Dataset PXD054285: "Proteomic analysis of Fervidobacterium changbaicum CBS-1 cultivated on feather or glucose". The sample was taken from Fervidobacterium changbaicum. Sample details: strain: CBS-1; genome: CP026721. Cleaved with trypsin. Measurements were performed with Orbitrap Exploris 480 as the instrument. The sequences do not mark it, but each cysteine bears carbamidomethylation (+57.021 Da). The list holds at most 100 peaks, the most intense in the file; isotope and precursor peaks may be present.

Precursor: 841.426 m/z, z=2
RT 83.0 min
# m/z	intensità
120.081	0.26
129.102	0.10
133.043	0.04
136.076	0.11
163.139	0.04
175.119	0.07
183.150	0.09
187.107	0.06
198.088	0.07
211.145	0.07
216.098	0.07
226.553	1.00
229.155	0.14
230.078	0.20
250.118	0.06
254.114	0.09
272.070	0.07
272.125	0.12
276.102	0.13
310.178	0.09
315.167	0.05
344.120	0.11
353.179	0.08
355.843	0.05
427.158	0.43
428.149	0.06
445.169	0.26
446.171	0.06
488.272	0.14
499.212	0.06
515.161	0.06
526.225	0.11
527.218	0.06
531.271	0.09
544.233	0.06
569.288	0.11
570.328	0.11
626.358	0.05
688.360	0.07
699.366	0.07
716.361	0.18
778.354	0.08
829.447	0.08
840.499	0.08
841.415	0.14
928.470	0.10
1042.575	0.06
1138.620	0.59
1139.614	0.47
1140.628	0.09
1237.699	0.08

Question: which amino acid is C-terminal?
Lysine, i.e. K.

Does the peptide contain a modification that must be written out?
No, none.

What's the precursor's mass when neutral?
Applying (m/z − 1.00728) × 2 yields 1680.837 Da.

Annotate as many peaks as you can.
imm. F 120.081, y1-H2O 129.102, imm. Y 136.076, int PL-CO 183.150, int NT-H2O 198.088, int PL 211.145, int NT 216.098, b2 230.078, int AAE-H2O 254.114, int AAE 272.125, y2 310.178, int NTV 315.167, b3 344.120, b4-H2O 427.158, b4-NH3 428.149, b4 445.169, b4 M+1 446.171, b5-H2O 526.225, b5-NH3 527.218, b5 544.233, y4 570.328, y5 699.366, y8 928.470, y10 1138.620, y10 M+1 1139.614, y11 1237.699

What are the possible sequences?
NDNTVPLSAAEFIYK
Match probability: 0.99

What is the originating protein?
Esterase (CBS1_03445, A0ABX5QR09), residues 200 to 214.

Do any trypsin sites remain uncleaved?
Zero.

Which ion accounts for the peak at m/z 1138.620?
Assignment for m/z 1138.620: y10, i.e. the last 10 residues (PLSAAEFIYK), charge 1+.

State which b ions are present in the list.
b2, b3, b4 and b5.